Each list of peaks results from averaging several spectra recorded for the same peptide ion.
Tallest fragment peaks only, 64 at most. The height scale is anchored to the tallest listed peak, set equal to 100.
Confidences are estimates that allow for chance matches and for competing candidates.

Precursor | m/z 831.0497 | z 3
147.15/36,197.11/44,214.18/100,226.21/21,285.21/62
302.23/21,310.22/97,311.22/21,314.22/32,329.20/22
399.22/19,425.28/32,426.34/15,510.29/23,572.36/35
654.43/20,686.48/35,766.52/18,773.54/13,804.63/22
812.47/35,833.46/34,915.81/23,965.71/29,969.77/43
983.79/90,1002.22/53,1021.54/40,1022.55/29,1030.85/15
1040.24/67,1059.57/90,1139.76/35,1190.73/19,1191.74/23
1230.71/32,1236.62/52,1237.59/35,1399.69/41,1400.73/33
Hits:
* VNAQLTQEAHYSQGMFNFDYK | 99%
Chemical formula: C111H159N29O35S | Theoretical neutral mass: 2490.1274 Da | Share of listed intensity explained: 58% | Bonds covered: 14 of 20 | Residues whose order the peaks leave open: V1-N2, T6-E8, A9-H10, S12-Q13, G14-M15
Annotated peaks: b2+ 214.18; y2+ 310.22; y16++ 983.79; y17++ 1040.24; b3+ 285.21; y10+ 1236.62; y11+ 1399.69; y8+ 1021.54; y1+ 147.15; y5+ 686.48; y4+ 572.36; y10+ M+1 1237.59; y19++ 1139.76; y6+ 833.46; y11+ M+1 1400.73; y3+ 425.28; y8+ M+1 1022.55; y13++ 804.63

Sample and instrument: The sample was sourced from Zea mays. Fragmentation was carried out by HCD. Fragments were measured at unit resolution, so match them within 0.5 m/z.